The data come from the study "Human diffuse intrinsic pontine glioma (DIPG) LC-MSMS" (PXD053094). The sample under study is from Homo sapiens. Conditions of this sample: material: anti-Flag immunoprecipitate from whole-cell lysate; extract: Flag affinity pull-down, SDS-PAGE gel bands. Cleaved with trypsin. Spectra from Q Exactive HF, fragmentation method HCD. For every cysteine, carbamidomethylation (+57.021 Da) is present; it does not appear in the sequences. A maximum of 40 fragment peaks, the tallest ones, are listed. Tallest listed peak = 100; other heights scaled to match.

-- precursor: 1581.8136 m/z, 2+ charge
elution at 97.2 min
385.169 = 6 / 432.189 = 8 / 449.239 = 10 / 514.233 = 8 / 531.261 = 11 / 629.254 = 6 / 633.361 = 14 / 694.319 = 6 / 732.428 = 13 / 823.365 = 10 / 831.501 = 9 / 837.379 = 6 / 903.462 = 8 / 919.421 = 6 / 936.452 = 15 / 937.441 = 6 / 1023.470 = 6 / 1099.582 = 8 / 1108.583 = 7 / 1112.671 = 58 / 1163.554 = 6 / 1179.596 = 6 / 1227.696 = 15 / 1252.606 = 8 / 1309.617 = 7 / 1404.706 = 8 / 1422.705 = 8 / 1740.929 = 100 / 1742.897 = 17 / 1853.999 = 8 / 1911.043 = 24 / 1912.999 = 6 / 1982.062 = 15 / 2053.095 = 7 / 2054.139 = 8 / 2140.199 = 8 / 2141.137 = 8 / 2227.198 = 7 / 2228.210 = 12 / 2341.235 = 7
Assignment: VAM(+15.99)NVYELSSAAGLPCE(+14.02)IDPALVVALSSQK
How sure: probable
Elemental formula: C138H228N34O46S2
Monoisotopic mass: 3161.5988 Da
Precursor error: +4.4 ppm
Matched intensity: 79%
Bond coverage: 17 of 29
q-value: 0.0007
From protein: Nck-associated protein 1 (NCKAP1, Q9Y2A7)
Residues: 954-983
Taxon: Homo sapiens
Neutral mass: 3161.613 Da
Order not shown by the fragments: V1-N4, P15-I18, P20-L22, A25-L26, S27-K30
Identified fragments: 432.189 b4, 449.239 y4, 514.233 b5-NH3, 531.261 b5, 633.361 y6, 694.319 b6, 732.428 y7, 823.365 b7, 831.501 y8, 919.421 b8-NH3, 936.452 b8, 1023.470 b9, 1112.671 y11, 1163.554 b11-H2O, 1227.696 y12, 1252.606 b12, 1309.617 b13, 1404.706 b14-H2O, 1422.705 b14, 1740.929 y16, 1853.999 y17, 1911.043 y18, 1982.062 y19, 2053.095 y20, 2227.198 y22, 2228.210 y22 isotope